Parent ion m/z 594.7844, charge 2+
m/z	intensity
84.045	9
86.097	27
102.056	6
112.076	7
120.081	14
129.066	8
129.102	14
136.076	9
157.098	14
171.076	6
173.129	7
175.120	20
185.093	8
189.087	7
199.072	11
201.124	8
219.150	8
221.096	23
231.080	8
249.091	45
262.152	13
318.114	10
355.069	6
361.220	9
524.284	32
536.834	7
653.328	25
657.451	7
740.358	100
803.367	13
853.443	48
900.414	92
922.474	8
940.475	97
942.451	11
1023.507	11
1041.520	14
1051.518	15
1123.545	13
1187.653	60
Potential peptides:
- M[Oxidation]TSLSEYVSR | secure
Bonds covered: 9 of 9
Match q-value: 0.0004
Protein: Heat shock protein HSP 90-beta (HSP90AB1, P08238)
Protein positions: 466-475
Protein's organism: Homo sapiens
Neutral mass: 1187.554 Da
Stretches of unproven order: none
Ions assigned: 84.045 immonium E-H2O, 86.097 immonium L/I, 102.056 immonium E, 136.076 immonium Y, 171.076 internal TS-H2O, 173.129 internal SL-CO, 175.120 y1, 185.093 b2-CH4SO, 189.087 internal TS, 201.124 internal SL, 221.096 a2, 231.080 b2-H2O, 249.091 b2, 262.152 y2, 318.114 b3-H2O, 361.220 y3, 524.284 y4, 653.328 y5, 740.358 y6, 853.443 y7, 940.475 y8, 1023.507 y9-H2O, 1041.520 y9

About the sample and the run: The sample is from Homo sapiens. The sample: extract: MHC class I immunoprecipitated peptides. Note that the peptides were measured with no protease digestion. Spectra from orbitrap.